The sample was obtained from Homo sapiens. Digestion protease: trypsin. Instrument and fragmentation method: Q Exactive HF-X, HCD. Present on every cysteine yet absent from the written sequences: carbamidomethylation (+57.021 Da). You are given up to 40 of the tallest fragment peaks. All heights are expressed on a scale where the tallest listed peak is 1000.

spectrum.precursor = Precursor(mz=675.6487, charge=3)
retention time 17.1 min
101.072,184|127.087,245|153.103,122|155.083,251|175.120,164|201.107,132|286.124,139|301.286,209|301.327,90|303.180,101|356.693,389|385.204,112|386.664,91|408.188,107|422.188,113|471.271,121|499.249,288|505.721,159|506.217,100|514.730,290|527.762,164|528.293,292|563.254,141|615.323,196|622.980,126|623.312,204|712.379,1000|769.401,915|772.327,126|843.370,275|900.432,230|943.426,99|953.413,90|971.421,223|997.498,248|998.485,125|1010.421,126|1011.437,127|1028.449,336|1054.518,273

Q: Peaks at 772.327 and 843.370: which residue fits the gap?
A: The observed gap, 71.043, agrees with the residue mass of alanine (A), 71.037.

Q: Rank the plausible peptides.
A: Q[+0.9840]GDRGEAGAQGPMGPSGPAGAR (0.95)

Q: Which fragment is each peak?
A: y1 (175.120) | y3 (303.180) | y5 (471.271) | y6 (528.293) | y7 (615.323) | y8 (712.379) | y8 2+ (356.693) | y9 (769.401) | y9 2+ (385.204) | y10 (900.432) | y11 (997.498) | y11 2+ (499.249) | y12 (1054.518) | y12 2+ (527.762) | b8 (772.327) | b8 2+ (386.664) | b9 (843.370) | b9 2+ (422.188) | b10 (971.421) | b11 (1028.449) | b11 2+ (514.730) | b12 2+ (563.254) | b10-H2O (953.413) | b11-H2O 2+ (505.721) | b11-NH3 2+ (506.217) | a10 (943.426) | int(GP-CO) (127.087) | int(GP) (155.083) | int(GPM) (286.124) | imm(Q) (101.072)

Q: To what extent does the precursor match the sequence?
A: The theoretical m/z is 675.6449, which gives an error of +5.6 ppm.